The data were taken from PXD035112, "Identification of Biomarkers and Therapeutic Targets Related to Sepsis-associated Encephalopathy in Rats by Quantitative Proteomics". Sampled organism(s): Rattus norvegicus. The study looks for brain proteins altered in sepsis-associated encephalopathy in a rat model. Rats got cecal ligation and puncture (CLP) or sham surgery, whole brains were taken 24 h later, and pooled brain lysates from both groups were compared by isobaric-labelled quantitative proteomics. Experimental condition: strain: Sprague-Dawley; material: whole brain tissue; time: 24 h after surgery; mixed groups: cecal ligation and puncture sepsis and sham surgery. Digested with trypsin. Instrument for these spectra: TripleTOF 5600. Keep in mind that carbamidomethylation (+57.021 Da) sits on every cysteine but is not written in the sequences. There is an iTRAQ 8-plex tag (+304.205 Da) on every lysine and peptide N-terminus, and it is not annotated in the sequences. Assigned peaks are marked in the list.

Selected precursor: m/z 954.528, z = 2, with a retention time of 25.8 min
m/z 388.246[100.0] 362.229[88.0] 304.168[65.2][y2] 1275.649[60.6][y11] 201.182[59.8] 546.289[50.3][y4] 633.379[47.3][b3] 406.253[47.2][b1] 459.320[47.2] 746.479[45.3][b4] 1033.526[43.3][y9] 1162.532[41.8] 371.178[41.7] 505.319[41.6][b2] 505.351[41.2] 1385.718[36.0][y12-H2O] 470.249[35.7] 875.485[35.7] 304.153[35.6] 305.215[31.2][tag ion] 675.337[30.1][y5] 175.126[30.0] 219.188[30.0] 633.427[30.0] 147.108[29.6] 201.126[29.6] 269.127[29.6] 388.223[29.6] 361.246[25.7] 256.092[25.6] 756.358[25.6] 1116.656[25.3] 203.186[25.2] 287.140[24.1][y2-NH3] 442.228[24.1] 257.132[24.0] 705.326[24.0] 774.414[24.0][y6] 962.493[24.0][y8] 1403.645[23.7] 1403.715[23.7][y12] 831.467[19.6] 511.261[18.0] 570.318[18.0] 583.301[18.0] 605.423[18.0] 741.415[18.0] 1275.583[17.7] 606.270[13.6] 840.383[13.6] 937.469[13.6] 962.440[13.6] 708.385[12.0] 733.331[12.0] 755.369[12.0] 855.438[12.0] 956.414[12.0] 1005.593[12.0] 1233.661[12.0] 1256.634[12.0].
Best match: TVQIEASTVEIEER (confidence 99%)
PTMs: only the fixed ones; Matched intensity: 32%; Bonds covered: 10 of 13; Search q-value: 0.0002; Measured neutral mass: 1907.041 Da